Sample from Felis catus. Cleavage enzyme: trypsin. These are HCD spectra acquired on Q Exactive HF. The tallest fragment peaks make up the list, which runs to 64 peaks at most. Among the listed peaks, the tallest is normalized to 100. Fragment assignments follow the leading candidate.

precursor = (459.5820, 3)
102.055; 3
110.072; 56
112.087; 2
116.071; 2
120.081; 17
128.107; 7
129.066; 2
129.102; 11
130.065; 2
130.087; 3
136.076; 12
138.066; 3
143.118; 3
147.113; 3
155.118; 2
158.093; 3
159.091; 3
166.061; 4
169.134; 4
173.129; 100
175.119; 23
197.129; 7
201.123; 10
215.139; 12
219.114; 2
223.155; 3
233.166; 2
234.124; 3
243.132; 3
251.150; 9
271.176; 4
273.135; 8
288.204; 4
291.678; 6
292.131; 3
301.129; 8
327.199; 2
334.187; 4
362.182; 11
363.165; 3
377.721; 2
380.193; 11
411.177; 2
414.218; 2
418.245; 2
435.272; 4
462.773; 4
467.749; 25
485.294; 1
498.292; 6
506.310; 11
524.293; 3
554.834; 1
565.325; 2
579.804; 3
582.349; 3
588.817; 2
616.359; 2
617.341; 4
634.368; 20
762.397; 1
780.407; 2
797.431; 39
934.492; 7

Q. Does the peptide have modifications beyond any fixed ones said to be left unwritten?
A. No, none to report.

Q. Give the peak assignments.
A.
| m/z | ion |
|---|---|
| 102.055 | imm(E) |
| 110.072 | imm(H) |
| 112.087 | imm(R-NH3) |
| 120.081 | imm(F) |
| 136.076 | imm(Y) |
| 158.093 | y1-NH3 |
| 173.129 | a2 |
| 175.119 | y1 |
| 201.123 | b2 |
| 215.139 | int(LE-CO) |
| 219.114 | int(AF) |
| 223.155 | int(LH-CO) |
| 243.132 | int(LE) |
| 251.150 | int(LH) |
| 271.176 | y2-NH3 |
| 273.135 | int(HY-CO) |
| 288.204 | y2 |
| 292.131 | int(YQ) |
| 301.129 | int(HY) |
| 362.182 | int(ELH-H2O) |
| 363.165 | int(YQA) |
| 380.193 | int(ELH) |
| 414.218 | int(LHY) |
| 418.245 | y3-NH3 |
| 435.272 | y3 |
| 467.749 | y7++ |
| 506.310 | y4 |
| 524.293 | y8++ |
| 579.804 | y9-H2O++ |
| 588.817 | y9++ |
| 617.341 | y5-NH3 |
| 634.368 | y5 |
| 780.407 | y6-NH3 |
| 797.431 | y6 |
| 934.492 | y7 |

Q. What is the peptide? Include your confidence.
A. SLELHYQAFLR
Conf.: 0.99